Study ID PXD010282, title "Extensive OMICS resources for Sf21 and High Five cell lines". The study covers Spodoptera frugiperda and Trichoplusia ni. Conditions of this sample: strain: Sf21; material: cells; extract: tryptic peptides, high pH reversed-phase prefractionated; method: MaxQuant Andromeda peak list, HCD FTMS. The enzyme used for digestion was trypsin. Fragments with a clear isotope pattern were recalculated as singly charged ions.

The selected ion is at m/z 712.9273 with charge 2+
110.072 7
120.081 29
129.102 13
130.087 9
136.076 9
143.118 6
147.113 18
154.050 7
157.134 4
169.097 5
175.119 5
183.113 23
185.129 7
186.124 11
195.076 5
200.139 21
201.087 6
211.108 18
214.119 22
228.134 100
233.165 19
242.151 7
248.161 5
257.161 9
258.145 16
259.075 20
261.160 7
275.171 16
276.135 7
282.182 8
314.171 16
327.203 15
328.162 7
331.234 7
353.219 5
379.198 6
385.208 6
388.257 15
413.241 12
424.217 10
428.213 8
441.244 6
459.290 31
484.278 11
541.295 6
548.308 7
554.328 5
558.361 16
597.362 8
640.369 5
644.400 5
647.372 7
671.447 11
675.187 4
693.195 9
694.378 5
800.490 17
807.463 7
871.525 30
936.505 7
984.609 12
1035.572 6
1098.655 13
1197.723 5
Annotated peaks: 147.113: y1+ +K | 275.171: y2+ +Q | 388.257: y3+ +L | 459.290: y4+ +A | 558.361: y5+ +V | 671.447: y6+ +I | 800.490: y7+ +E | 871.525: y8+ +A | 984.609: y9+ +L | 1098.655: y10+ +N | 1197.723: y11+ +V | 228.134: b2+ +LN | 327.203: b3+ +V | 441.244: b4+ +N | 554.328: b5+ +L | 129.102: y1-H2O+ | 130.087: y1-NH3+ | 257.161: y2-H2O+ | 258.145: y2-NH3+ | 211.108: b2-NH3+ | 424.217: b4-NH3+ | 200.139: a2+ | 157.134: internal-LA-CO | 185.129: internal-LA | 186.124: internal-NV-CO | 201.087: internal-AE | 214.119: internal-NV | 242.151: internal-LQ | 314.171: internal-LAE | 328.162: internal-NVN | 413.241: internal-AEIV | 428.213: internal-NLAE
Proposed peptide: LNVNLAEIVALQK - 0.99
Calculated monoisotopic mass: 1423.8399 Da
Error: +0.1 ppm
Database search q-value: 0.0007
Residues whose order the peaks leave open: L1-N2